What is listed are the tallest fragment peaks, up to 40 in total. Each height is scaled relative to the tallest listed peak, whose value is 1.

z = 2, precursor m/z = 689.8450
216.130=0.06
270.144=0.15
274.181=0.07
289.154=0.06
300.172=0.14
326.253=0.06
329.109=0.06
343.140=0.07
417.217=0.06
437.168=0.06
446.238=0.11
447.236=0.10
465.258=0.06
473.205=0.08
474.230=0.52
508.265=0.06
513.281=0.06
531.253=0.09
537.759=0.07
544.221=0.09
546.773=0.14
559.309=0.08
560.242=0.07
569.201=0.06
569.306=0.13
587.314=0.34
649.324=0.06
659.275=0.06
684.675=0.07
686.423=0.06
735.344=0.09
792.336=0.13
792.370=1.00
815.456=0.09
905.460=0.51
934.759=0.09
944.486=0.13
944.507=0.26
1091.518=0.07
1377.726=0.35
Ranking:
1) SSIWLGSSGEIDK [90%]
Modifications: none; Elemental formula: C60H95N15O22; Monoisotopic mass: 1377.6776 Da; Explained intensity: 51%; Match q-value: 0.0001; Source protein: Fructose-1,6-bisphosphatase (FBP1, P09201); Protein positions: 327-339; Neutral mass: 1377.675 Da
Fragment matches: b3-H2O+ 270.144; a4+ 446.238; b4+ 474.230; y10-NH3++ 537.759; b5-H2O+ 569.306; b5+ 587.314; y7+ 735.344; y8+ 792.370; y9+ 905.460; y10+ 1091.518

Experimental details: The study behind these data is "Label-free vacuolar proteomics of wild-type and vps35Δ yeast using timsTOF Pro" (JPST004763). Species: Saccharomyces cerevisiae. Conditions of this sample: strain: BY4741; material: isolated vacuoles; genotype: vps35 deletion; time: stationary phase. For digestion, trypsin was used. The instrument in this experiment was timsTOF Pro.